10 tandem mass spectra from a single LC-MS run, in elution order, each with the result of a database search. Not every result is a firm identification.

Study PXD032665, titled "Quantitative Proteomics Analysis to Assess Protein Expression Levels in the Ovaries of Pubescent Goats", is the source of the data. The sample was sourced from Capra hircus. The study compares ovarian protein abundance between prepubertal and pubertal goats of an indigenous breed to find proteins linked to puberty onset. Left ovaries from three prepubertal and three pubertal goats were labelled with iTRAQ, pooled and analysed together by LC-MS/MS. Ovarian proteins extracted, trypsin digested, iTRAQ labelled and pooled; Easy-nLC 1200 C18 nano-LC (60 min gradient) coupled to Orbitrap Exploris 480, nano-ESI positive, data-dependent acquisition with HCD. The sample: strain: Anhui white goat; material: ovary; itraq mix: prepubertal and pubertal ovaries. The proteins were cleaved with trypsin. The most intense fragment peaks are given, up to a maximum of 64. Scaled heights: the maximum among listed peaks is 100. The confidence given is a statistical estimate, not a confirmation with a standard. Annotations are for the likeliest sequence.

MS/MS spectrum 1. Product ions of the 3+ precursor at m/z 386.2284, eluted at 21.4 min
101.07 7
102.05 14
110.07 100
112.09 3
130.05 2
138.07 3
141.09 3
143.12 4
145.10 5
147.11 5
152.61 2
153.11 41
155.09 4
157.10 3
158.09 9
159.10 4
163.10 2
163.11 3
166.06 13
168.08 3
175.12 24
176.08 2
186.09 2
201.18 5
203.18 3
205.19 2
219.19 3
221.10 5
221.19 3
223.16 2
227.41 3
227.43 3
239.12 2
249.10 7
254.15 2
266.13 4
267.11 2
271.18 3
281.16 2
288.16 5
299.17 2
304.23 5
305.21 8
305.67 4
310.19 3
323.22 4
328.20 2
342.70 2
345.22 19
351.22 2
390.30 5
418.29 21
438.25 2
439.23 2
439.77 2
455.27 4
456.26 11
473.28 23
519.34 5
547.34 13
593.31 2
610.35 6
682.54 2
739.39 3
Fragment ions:
* 175.12 = y1
* 345.22 = y3
* 473.28 = y4
* 610.35 = y5
* 305.67 = y5 2+
* 739.39 = y6
* 418.29 = b1
* 547.34 = b2
* 342.70 = b3 2+
* 158.09 = y1-NH3
* 271.18 = y2-NH3
* 328.20 = y3-NH3
* 455.27 = y4-H2O
* 456.26 = y4-NH3
* 593.31 = y5-NH3
* 390.30 = a1
* 519.34 = a2
* 186.09 = int(QG)
* 239.12 = int(EH-CO)
* 249.10 = int(EH-H2O)
* 266.13 = int(HQ)
* 267.11 = int(EH)
* 299.17 = int(QGI)
* 101.07 = immonium Q
* 102.05 = immonium E
* 110.07 = immonium H
* 112.09 = immonium R-NH3
Candidate: [+304.2054]-LEHQGIR
Match confidence: very high
Measured neutral mass: 1155.663 Da; Order taken from the database: G5-I6

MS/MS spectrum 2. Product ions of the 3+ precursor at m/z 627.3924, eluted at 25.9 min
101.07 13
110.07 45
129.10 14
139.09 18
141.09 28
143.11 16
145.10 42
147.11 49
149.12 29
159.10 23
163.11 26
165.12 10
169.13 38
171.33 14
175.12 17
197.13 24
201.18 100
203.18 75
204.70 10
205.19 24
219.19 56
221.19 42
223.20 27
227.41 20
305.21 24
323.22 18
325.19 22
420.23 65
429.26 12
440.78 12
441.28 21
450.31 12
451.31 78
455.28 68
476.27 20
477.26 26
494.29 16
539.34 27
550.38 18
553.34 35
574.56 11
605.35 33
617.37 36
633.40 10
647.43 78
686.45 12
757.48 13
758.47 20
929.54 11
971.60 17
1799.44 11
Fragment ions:
* 451.31 = y1
* 550.38 = y2
* 647.43 = y3
* 971.60 = y6
* 420.23 = b1
* 477.26 = b2
* 455.28 = b3 2+
* 553.34 = b5 2+
* 617.37 = b6 2+
* 757.48 = y4-H2O
* 758.47 = y4-NH3
* 101.07 = immonium Q
* 305.21 = cleaved tag
Candidate: [+304.2054]-DGK[+304.2054]PVQPVK[+304.2054]
Match confidence: very high
Measured neutral mass: 1879.155 Da; Order taken from the database: P4-V5

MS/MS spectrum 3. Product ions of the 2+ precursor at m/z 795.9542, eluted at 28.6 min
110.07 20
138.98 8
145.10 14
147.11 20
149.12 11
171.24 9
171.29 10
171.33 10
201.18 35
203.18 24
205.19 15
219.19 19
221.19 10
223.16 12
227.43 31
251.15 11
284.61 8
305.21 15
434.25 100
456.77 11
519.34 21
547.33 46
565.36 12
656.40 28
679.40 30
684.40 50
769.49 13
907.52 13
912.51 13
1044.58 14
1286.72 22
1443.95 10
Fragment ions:
* 565.36 = y2
* 679.40 = y3
* 907.52 = y5
* 1044.58 = y6
* 434.25 = b1
* 547.33 = b2
* 684.40 = b3
* 912.51 = b5
* 456.77 = b5 2+
* 519.34 = a2
* 656.40 = a3
* 223.16 = int(LH-CO)
* 251.15 = int(LH)
* 110.07 = immonium H
* 305.21 = cleaved tag
Candidate: [+304.2054]-ELHLDNNK[+304.2054]
Match confidence: high
Measured neutral mass: 1589.894 Da; Order taken from the database: L4-D5, N7-K8

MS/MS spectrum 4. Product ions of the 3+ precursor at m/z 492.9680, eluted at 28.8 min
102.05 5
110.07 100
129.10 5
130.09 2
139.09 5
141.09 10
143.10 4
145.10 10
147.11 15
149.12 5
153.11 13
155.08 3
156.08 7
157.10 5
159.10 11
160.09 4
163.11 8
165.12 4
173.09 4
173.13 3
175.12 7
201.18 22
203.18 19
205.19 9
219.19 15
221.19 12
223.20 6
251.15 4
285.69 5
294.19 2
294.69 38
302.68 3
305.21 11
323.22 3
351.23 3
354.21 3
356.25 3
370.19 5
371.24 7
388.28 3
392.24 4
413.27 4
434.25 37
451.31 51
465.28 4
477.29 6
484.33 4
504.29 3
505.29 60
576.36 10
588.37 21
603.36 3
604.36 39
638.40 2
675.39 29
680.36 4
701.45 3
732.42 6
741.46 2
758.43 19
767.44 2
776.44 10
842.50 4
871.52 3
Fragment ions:
* 451.31 = y1
* 588.37 = y2
* 294.69 = y2 2+
* 701.45 = y3
* 351.23 = y3 2+
* 434.25 = b1
* 505.29 = b2
* 604.36 = b3
* 675.39 = b4
* 776.44 = b5
* 758.43 = b5-H2O
* 871.52 = b6-H2O
* 477.29 = a2
* 576.36 = a3
* 155.08 = int(AT-H2O)
* 173.09 = int(AT)
* 251.15 = int(LH)
* 102.05 = immonium E
* 110.07 = immonium H
* 305.21 = cleaved tag
Candidate: [+304.2054]-EAVATLHK[+304.2054]
Match confidence: very high
Measured neutral mass: 1475.882 Da; Order taken from the database: none

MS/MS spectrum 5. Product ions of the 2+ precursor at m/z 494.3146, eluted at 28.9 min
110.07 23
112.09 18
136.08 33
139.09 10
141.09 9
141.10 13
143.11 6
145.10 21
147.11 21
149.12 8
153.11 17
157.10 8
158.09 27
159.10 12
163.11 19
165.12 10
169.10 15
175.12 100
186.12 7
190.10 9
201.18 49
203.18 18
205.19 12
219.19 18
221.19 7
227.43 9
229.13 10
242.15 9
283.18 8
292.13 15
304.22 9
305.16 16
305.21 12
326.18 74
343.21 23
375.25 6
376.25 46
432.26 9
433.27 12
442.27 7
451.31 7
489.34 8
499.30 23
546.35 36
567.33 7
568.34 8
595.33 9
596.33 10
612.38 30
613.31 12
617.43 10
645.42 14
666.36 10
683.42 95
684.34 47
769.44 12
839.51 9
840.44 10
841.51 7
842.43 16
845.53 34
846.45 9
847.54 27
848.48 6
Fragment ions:
* 175.12 = y1
* 442.27 = y4
* 499.30 = y5
* 612.38 = y6
* 376.25 = b1
* 489.34 = b2
* 546.35 = b3
* 158.09 = y1-NH3
* 112.09 = immonium R-NH3
* 305.21 = cleaved tag
Candidate: [+304.2054]-ALGPGLR
Match confidence: moderate
Measured neutral mass: 986.615 Da

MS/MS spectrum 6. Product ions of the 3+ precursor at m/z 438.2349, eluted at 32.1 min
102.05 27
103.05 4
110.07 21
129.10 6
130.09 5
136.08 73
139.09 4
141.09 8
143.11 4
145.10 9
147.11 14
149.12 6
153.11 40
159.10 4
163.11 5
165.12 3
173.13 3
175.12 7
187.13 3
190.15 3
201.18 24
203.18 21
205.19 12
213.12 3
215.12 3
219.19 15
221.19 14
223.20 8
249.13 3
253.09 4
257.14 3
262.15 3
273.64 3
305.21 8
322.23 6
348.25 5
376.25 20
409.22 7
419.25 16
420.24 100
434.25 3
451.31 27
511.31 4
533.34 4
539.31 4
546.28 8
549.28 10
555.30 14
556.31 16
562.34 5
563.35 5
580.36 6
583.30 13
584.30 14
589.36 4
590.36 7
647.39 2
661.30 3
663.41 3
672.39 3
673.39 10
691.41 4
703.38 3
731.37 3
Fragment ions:
* 175.12 = y1
* 262.15 = y2
* 409.22 = y3
* 546.28 = y4
* 273.64 = y4 2+
* 661.30 = y5
* 376.25 = b1
* 539.31 = b2
* 348.25 = a1
* 511.31 = a2
* 110.07 = immonium H
* 136.08 = immonium Y
Candidate: [+304.2054]-AYLDHFSR
Match confidence: very high
Measured neutral mass: 1311.683 Da; Order taken from the database: none

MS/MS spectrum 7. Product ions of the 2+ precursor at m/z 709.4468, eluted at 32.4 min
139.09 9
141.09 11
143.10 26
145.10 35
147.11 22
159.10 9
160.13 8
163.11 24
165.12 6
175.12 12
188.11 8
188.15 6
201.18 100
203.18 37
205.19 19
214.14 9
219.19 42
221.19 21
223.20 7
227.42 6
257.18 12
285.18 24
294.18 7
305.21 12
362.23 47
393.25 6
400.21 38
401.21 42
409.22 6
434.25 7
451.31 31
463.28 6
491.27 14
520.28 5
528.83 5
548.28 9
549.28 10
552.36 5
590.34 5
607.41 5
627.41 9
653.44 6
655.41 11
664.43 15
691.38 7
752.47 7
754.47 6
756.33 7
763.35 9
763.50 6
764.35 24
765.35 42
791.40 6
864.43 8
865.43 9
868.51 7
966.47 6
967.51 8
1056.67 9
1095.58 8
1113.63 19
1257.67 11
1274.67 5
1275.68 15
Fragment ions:
* 451.31 = y1
* 607.41 = y3
* 664.43 = y4
* 763.50 = y5
* 1056.67 = y8
* 528.83 = y8 2+
* 362.23 = b1
* 655.41 = b4
* 754.47 = b5
* 868.51 = b7
* 627.41 = a4
Candidate: [+304.2054]-GPPVVGGVK[+304.2054]
Match confidence: high
Measured neutral mass: 1416.879 Da; Order taken from the database: P2-V4

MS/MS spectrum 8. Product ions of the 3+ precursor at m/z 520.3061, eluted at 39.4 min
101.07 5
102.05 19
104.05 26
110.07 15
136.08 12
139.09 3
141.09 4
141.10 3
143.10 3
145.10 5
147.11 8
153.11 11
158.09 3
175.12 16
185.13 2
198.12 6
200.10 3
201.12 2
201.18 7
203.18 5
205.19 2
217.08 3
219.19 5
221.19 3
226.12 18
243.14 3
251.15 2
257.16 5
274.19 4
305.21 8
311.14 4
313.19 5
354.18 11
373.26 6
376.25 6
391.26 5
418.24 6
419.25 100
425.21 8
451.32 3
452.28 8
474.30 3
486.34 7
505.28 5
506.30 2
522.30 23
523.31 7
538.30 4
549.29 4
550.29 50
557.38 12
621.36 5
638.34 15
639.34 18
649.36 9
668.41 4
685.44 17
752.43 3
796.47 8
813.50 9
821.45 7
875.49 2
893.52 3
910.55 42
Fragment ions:
* 175.12 = y1
* 274.19 = y2
* 373.26 = y3
* 486.34 = y4
* 557.38 = y5
* 685.44 = y6
* 813.50 = y7
* 910.55 = y8
* 419.25 = b1
* 550.29 = b2
* 649.36 = b3
* 158.09 = y1-NH3
* 257.16 = y2-NH3
* 668.41 = y6-NH3
* 796.47 = y7-NH3
* 893.52 = y8-NH3
* 391.26 = a1
* 522.30 = a2
* 621.36 = a3
* 185.13 = int(AL)
* 198.12 = int(PQ-CO)
* 200.10 = int(QA)
* 226.12 = int(PQ)
* 313.19 = int(QAL)
* 354.18 = int(PQQ)
* 425.21 = int(PQQA)
* 538.30 = int(PQQAL)
* 101.07 = immonium Q
* 104.05 = immonium M
Candidate: [+304.2054]-NMVPQQALVVR
Match confidence: very high
Measured neutral mass: 1557.896 Da; Order taken from the database: none

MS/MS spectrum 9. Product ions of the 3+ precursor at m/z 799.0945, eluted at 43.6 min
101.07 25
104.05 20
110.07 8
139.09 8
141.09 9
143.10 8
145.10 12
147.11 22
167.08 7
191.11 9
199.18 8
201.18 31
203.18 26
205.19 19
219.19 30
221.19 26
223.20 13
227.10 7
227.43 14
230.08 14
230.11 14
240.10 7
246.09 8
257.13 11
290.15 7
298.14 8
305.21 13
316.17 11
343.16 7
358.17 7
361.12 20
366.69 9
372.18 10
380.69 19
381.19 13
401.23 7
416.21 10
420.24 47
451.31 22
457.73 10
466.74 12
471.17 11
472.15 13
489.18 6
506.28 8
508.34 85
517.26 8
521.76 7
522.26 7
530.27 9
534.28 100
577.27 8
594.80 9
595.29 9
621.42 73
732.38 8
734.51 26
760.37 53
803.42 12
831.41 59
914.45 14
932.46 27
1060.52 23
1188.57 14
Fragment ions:
* 451.31 = y1
* 508.34 = y2
* 621.42 = y3
* 734.51 = y4
* 420.24 = b1
* 534.28 = b2
* 760.37 = b4
* 831.41 = b5
* 932.46 = b6
* 1060.52 = b7
* 1188.57 = b8
* 517.26 = b2-NH3
* 914.45 = b6-H2O
* 506.28 = a2
* 732.38 = a4
* 227.10 = int(PE)
* 230.08 = int(ND)
* 230.11 = int(TQ)
* 246.09 = int(MN)
* 257.13 = int(QQ)
* 298.14 = int(PEA)
* 358.17 = int(TQQ)
* 361.12 = int(MND)
* 489.18 = int(QMND)
* 101.07 = immonium Q
* 104.05 = immonium M
* 305.21 = cleaved tag
Candidate: [+304.2054]-DNPEATQQMNDLIIGK[+304.2054]
Match confidence: very high
Measured neutral mass: 2394.262 Da; Order taken from the database: P3-E4, M9-L12

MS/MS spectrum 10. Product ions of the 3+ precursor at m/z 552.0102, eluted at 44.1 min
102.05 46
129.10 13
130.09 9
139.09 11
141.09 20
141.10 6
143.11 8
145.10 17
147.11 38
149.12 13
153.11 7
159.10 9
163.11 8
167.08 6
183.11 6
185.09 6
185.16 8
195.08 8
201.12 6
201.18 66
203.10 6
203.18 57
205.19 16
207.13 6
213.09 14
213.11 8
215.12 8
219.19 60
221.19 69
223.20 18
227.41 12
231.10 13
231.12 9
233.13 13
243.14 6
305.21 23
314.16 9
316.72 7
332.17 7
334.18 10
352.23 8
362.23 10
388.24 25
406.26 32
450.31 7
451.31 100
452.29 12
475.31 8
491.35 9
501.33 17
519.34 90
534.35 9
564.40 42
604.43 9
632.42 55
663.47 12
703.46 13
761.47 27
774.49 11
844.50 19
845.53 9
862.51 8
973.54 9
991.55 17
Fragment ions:
* 451.31 = y1
* 564.40 = y2
* 663.47 = y3
* 406.26 = b1
* 519.34 = b2
* 632.42 = b3
* 761.47 = b4
* 862.51 = b5
* 991.55 = b6
* 774.49 = y4-H2O
* 388.24 = y4-NH3 2+
* 501.33 = b2-H2O
* 844.50 = b5-H2O
* 973.54 = b6-H2O
* 491.35 = a2
* 604.43 = a3
* 102.05 = immonium E
* 305.21 = cleaved tag
Candidate: [+304.2054]-TLLETEVIK[+304.2054]
Match confidence: very high
Measured neutral mass: 1653.009 Da; Order taken from the database: none